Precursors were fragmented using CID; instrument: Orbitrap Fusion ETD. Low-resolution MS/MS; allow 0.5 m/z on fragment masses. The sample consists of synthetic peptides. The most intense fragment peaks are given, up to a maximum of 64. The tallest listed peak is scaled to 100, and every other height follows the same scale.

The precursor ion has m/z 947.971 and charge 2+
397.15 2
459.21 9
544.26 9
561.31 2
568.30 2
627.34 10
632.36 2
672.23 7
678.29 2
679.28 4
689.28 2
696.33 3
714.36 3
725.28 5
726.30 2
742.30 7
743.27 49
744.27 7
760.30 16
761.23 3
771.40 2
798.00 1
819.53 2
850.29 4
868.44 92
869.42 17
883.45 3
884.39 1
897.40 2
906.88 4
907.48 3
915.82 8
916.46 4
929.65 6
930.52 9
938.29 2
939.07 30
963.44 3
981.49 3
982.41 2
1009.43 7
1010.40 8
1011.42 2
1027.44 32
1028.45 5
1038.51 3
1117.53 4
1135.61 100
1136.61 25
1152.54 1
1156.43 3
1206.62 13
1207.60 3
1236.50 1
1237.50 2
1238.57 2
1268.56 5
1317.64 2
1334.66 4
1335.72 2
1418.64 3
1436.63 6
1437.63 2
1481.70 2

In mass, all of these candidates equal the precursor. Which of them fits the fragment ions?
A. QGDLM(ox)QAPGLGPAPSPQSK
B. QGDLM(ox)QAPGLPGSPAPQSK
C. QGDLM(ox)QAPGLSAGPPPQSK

B.

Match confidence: 99%
Peak assignments: b4-NH3 (397.15), y4 (459.21), b5-NH3 (544.26), b5 (561.31), y6 (627.34), b6-NH3 (672.23), b6 (689.28), y7-H2O (696.33), y7 (714.36), b7-H2O (742.30), b7-NH3 (743.27), b7-NH3 M+1 (744.27), b7 (760.30), b7 M+1 (761.23), y8 (771.40), y9 (868.44), y9 M+1 (869.42), b9-NH3 (897.40), prec-H2O^2 (939.07), y10-H2O (963.44), y10 (981.49), y10 M+1 (982.41), b10-H2O (1009.43), b10-NH3 (1010.40), b10-NH3 M+1 (1011.42), b10 (1027.44), b10 M+1 (1028.45), y11 (1038.51), y12-H2O (1117.53), y12 (1135.61), y12 M+1 (1136.61), y13 (1206.62), y13 M+1 (1207.60), b13 (1268.56), y14-NH3 (1317.64), y14 (1334.66), y14 M+1 (1335.72), b15-H2O (1418.64), b15 (1436.63), b15 M+1 (1437.63)